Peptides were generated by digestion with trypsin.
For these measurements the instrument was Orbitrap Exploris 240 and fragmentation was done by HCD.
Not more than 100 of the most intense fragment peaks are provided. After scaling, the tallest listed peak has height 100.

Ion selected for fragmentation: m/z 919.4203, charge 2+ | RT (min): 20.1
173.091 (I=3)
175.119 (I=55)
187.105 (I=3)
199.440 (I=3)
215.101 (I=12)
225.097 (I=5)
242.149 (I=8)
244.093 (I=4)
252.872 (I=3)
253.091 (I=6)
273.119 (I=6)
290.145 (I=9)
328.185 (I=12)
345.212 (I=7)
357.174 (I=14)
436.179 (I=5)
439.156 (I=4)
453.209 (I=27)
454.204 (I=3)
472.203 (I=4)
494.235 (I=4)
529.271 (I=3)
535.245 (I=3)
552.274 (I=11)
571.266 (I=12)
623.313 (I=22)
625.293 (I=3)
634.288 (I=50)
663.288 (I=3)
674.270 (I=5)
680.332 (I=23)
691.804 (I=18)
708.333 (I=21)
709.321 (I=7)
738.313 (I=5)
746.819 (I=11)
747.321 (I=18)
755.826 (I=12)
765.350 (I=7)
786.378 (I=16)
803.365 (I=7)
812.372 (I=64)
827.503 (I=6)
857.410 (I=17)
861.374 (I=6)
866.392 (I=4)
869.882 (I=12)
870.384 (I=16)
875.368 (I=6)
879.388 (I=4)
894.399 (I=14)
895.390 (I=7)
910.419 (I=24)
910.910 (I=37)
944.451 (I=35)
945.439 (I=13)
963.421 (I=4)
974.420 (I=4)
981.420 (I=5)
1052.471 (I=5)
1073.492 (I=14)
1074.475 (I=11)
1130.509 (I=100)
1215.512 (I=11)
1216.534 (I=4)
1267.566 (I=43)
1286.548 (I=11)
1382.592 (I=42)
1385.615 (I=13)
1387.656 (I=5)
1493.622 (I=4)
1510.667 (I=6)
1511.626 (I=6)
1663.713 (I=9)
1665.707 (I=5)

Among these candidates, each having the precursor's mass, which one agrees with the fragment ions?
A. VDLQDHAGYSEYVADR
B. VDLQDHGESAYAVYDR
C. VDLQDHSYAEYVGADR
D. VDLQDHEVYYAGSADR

B, namely VDLQDHGESAYAVYDR. Ion matches (b and y): 18 for A, 30 for B, 17 for C and 16 for D.

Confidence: 0.99
Fragment assignments:
- y1, 175.119
- a2, 187.105
- b2, 215.101
- int. DH-CO, 225.097
- int. LQ, 242.149
- int. QD, 244.093
- int. DH, 253.091
- y2-NH3, 273.119
- y2, 290.145
- b3, 328.185
- int. DLQ, 357.174
- y3-NH3, 436.179
- int. DHGE, 439.156
- y3, 453.209
- int. DLQD, 472.203
- int. LQDH, 494.235
- y4-NH3, 535.245
- y4, 552.274
- b5, 571.266
- y5, 623.313
- y11-H2O++, 625.293
- y11++, 634.288
- a6, 680.332
- y12++, 691.804
- b6, 708.333
- y13-H2O++, 746.819
- y13-NH3++, 747.321
- y13++, 755.826
- b7, 765.350
- y6, 786.378
- y14-H2O++, 803.365
- y14++, 812.372
- y7, 857.410
- y15-NH3++, 861.374
- a8, 866.392
- y15++, 869.882
- y15++ iso1, 870.384
- b8, 894.399
- parent-H2O++, 910.419
- parent-NH3++, 910.910
- y8, 944.451
- b9-H2O, 963.421
- b9, 981.420
- b10, 1052.471
- y9, 1073.492
- y10, 1130.509
- b11, 1215.512
- y11, 1267.566
- b12, 1286.548
- y12, 1382.592
- b13, 1385.615
- y13-NH3, 1493.622
- y13, 1510.667
- b15, 1663.713